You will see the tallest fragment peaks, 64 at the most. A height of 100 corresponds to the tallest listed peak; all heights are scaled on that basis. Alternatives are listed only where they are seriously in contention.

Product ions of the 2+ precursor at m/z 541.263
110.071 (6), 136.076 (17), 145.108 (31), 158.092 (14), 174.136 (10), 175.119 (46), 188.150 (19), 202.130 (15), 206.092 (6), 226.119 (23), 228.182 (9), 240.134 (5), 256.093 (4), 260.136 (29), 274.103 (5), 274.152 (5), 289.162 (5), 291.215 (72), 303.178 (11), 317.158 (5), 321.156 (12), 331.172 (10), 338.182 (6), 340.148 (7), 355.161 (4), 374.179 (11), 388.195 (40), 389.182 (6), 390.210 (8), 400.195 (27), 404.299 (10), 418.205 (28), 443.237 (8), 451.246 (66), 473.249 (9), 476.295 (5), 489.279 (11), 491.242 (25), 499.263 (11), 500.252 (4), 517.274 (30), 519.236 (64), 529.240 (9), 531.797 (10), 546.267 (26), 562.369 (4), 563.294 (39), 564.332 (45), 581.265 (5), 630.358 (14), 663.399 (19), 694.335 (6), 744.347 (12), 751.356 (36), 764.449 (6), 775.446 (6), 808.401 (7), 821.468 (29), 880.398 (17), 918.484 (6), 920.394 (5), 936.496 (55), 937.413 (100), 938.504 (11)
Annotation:
175.119  y1
338.182  y2
563.294  y4
694.335  y5
751.356  y6
880.398  y7
202.130  b1
331.172  b2
388.195  b3
519.236  b4
744.347  b6
158.092  y1-NH3
321.156  y2-NH3
546.267  y4-NH3
174.136  a1
303.178  a2
491.242  a4
389.182  int. PQY
136.076  imm Y
145.108  tag ion
Ranking:
#1 (itraq4)-GEGMPQYR (almost certain)
Modifications: an iTRAQ 4-plex tag on the N-terminus | Calculated monoisotopic mass: 1080.5144 Da | Intensity explained: 37% | Taxon: Mus musculus | Neutral mass: 1080.511 Da | Order not shown by the fragments: P5-Q6

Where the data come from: Source organism: Mus musculus. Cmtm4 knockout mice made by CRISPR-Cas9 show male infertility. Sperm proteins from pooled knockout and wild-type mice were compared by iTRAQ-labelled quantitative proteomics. Recorded for this sample: material: sperm; itraq mix: Cmtm4 knockout and wild type. Cleaved with trypsin. Run on Q Exactive.